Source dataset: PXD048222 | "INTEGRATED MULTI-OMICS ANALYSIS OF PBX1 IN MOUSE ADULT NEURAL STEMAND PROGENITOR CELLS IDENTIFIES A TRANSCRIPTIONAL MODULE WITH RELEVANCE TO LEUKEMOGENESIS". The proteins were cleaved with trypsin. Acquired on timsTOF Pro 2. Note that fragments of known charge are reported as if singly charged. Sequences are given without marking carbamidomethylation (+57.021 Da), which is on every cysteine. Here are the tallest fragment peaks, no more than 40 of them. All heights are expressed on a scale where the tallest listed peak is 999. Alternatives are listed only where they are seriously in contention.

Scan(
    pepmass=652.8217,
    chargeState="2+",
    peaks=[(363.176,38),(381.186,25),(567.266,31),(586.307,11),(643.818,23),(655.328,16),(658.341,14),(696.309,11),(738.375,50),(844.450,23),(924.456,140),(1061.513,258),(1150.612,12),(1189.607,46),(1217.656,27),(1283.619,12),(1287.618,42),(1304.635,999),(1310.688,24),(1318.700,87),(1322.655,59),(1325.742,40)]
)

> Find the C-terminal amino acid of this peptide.
Arginine (R).

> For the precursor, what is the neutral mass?
The calculation (m/z − 1.00728) × 2 returns 1303.629 Da.

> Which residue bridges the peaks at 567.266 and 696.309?
The two peaks differ by 129.043; this matches glutamate (E), residue mass 129.043.

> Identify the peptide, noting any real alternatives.
DKHWEFSSLR [confident]

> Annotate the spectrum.
738.375 y6
924.456 y7
1061.513 y8
1189.607 y9
381.186 b3
567.266 b4
696.309 b5
586.307 y9-H2O²⁺
363.176 b3-H2O
643.818 parent-H2O²⁺
1304.635 parent

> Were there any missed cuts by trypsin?
Count: 1. Location: after K2.

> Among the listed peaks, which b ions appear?
b3, b4 and b5.

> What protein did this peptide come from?
Histone lysine acetyltransferase CREBBP (Crebbp, P45481), residues 1674 to 1683 (other genes whose proteins hold it: 1).